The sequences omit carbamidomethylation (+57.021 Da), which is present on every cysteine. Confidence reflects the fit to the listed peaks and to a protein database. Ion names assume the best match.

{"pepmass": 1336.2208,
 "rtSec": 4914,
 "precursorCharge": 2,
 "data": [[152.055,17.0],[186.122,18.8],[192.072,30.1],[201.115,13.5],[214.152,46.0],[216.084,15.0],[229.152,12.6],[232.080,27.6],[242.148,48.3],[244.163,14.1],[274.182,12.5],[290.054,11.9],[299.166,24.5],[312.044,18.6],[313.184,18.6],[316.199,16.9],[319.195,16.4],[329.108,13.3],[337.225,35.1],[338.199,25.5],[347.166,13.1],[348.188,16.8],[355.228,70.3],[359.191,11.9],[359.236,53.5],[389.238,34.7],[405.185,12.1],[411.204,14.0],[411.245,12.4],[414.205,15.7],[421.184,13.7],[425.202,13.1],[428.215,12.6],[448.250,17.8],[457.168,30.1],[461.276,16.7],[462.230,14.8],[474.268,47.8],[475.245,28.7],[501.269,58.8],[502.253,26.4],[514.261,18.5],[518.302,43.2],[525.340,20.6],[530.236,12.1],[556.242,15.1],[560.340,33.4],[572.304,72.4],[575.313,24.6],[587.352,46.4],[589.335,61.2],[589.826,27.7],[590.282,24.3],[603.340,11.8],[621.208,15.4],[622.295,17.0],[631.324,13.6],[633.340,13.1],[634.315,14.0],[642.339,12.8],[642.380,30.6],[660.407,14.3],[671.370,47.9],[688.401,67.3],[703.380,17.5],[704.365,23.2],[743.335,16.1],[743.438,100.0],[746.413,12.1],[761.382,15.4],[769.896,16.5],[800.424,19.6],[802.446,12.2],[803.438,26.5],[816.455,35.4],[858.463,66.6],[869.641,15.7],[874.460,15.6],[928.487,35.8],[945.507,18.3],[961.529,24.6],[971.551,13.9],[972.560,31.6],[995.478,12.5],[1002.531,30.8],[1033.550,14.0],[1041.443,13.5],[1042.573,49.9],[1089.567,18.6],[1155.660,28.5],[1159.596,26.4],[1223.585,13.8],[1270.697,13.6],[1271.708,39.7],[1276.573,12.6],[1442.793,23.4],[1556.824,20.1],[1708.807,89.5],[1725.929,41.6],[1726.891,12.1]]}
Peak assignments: 359.236 -> y3; 474.268 -> y4; 587.352 -> y5; 743.438 -> y7; 858.463 -> y8; 971.551 -> y9; 1042.573 -> y10; 1155.660 -> y11; 1270.697 -> y12; 671.370 -> y13^2; 1442.793 -> y14; 1556.824 -> y15; 928.487 -> y18^2; 242.148 -> b2; 355.228 -> b3; 518.302 -> b4; 589.335 -> b5; 688.401 -> b6; 816.455 -> b7; 945.507 -> b8; 1002.531 -> b9; 1033.550 -> y20-NH3^2; 337.225 -> b3-H2O; 501.269 -> b4-NH3; 572.304 -> b5-NH3; 214.152 -> a2; 660.407 -> a6; 348.188 -> internal-LYA; 428.215 -> internal-AVQE; 461.276 -> internal-LLYA; 462.230 -> internal-YAVQ
Likeliest peptide: QLLYAVQEGINTAN[+0.9840]LALDGVLDAIR
Chance of being right: 70%
Next best: QLLYAVQEGINTANLALDGVLDAIR as its M+1 isotope (confidence 25%)
Protein: Phage particle protein (gp38, A9J7C7)
Residues: 96-120
Protein's organism: Pseudomonas phage

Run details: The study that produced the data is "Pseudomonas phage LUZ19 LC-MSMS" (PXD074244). Organism of origin: Pseudomonas phage LUZ19. Proteins were proteolysed with trypsin. Data acquired on impact II.